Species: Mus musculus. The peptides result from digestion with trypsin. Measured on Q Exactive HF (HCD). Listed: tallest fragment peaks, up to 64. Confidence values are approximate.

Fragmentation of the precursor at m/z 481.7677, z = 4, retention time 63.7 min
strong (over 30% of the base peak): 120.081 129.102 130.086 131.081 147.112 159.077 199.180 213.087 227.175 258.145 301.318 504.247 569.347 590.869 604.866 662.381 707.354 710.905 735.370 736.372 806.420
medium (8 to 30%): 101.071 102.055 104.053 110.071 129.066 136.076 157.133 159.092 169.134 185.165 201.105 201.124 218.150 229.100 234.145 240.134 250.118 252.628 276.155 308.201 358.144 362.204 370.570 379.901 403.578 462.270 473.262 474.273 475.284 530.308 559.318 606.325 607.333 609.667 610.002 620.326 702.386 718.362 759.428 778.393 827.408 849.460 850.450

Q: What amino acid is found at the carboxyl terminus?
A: That is lysine (K).

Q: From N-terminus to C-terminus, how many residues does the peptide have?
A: 16 residues long.

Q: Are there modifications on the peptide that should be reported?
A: Nope.

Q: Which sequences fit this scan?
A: PYRLILRPQAPDPMEK
Estimated confidence: 99%

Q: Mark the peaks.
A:
imm Q	101.071
imm E	102.055
imm M	104.053
y1-H2O+	129.102
y1-NH3+	130.086
imm Y	136.076
y1+	147.112
y4++	252.628
y2-H2O+	258.145
y2+	276.155
internal PME	358.144
b9+++	379.901
b10+++	403.578
b12+++	474.273
y4+	504.247
b4+	530.308
b9++	569.347
b10++	604.866
y15+++	609.667
b12-NH3++	702.386
b12++	710.905
b13++	759.428

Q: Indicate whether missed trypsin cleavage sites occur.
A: 1 found, after R3.

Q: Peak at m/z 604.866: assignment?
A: Identity of m/z 604.866: b10++ - the first 10 residues (PYRLILRPQA), charge 2+.

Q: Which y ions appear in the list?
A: y1, y2, y4 and y15.